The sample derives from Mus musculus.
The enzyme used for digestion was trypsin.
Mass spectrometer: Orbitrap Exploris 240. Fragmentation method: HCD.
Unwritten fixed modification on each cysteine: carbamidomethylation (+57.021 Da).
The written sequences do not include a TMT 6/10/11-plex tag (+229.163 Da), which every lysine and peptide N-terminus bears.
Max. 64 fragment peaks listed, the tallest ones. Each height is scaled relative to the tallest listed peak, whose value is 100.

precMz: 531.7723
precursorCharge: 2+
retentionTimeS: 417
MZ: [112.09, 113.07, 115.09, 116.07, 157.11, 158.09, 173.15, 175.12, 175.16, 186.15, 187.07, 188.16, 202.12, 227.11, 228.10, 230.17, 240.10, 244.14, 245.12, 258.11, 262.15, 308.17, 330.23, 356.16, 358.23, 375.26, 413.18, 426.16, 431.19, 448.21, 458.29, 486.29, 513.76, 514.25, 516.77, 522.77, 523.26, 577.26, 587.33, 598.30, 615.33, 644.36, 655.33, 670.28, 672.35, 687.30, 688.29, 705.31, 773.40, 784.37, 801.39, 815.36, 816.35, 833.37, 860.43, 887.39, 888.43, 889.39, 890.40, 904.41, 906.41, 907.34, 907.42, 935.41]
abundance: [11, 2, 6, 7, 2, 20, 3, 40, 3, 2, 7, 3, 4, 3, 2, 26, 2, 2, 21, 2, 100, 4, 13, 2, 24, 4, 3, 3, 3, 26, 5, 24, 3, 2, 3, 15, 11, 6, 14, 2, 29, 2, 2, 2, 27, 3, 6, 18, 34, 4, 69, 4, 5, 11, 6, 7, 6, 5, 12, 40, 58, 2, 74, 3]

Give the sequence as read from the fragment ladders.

The precursor, m/z 531.7723 with charge state 2+, has neutral mass 1061.530 Da.

y ions, from the C-terminus, starting at water plus a proton (19.018):
y1 175.12: +156.10 = R
y2 262.15: +87.03 = S
y ion 448.21: +186.06 = a gap that may be W, or A + D, or E + G (this step gives no order)
y ion 577.26: +129.05 = E
y ion 705.31: +128.05 = Q
From the final y ion to the whole peptide (MH+): 357.23 = Q with the terminal +229.16

The b ions, taken from the N-terminus, build up from a proton (1.007):
b1 358.23: +357.22 = Q with the terminal +229.16
b2 486.29: +128.06 = Q
b3 615.33: +129.04 = E
b4 672.35: +57.02 = G
b5 801.39: +129.04 = E
b6 888.43: +87.04 = S
Last b -> MH+ - H2O (whole peptide): 156.10 = R

It matches QQEGESR, which is 1061.530 Da by calculation.

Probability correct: 0.99
Interpreted peaks: 112.09: R-17 immonium | 157.11: y1-18 | 158.09: y1-17 | 175.12: y1 | 187.07: internal EG | 230.17: intact tag | 240.10: internal QE-18 | 244.14: y2-18 | 245.12: y2-17 | 258.11: internal QE | 262.15: y2 | 330.23: a1 | 358.23: b1 | 431.19: y4-17 | 448.21: y4 | 458.29: a2 | 486.29: b2 | 522.77: precursor-18^2 | 523.26: precursor-17^2 | 577.26: y5 | 587.33: a3 | 598.30: b3-17 | 615.33: b3 | 644.36: a4 | 655.33: b4-17 | 672.35: b4 | 687.30: y6-18 | 688.29: y6-17 | 705.31: y6 | 773.40: a5 | 784.37: b5-17 | 801.39: b5 | 860.43: a6 | 888.43: b6